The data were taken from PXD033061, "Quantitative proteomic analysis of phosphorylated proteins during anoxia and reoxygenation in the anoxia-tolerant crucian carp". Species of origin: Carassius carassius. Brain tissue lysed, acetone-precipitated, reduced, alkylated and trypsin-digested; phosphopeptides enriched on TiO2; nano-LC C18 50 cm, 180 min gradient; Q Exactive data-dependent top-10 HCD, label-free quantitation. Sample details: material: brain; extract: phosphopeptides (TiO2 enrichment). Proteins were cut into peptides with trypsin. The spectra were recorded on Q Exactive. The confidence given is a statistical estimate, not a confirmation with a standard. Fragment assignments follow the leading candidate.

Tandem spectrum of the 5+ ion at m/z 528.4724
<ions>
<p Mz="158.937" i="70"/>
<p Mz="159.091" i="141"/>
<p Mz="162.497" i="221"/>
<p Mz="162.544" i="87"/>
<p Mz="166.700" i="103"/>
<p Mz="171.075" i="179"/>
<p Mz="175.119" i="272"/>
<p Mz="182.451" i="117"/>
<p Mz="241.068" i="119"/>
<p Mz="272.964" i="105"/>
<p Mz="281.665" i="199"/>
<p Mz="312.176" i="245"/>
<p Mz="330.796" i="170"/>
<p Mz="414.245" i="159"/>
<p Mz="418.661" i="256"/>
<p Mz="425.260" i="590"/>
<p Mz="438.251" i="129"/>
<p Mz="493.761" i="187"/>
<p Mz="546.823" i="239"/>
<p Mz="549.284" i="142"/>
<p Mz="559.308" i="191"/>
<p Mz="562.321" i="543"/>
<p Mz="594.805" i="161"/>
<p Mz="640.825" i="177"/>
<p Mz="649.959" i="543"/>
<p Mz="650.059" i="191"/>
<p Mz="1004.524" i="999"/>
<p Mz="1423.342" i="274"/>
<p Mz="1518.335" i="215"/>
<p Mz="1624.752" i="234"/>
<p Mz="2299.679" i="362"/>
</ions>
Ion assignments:
m/z 175.119: y1
m/z 312.176: y2
m/z 425.260: y3
m/z 562.321: y4
m/z 281.665: y4 2+
m/z 438.251: y7 2+
m/z 1004.524: y8
m/z 559.308: y9 2+
m/z 493.761: y8-H2O 2+
m/z 159.091: imm W
Candidates, best first:
1. DMKGPAHDKLWNQLEAEIHLHR (90%)
Modified residues: none
Precursor mass error: +0.8 ppm
Intensity explained: 46%
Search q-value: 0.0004
Precursor neutral mass: 2637.326 Da
Order not fixed by the main ion series: D1-Q13, A16-I18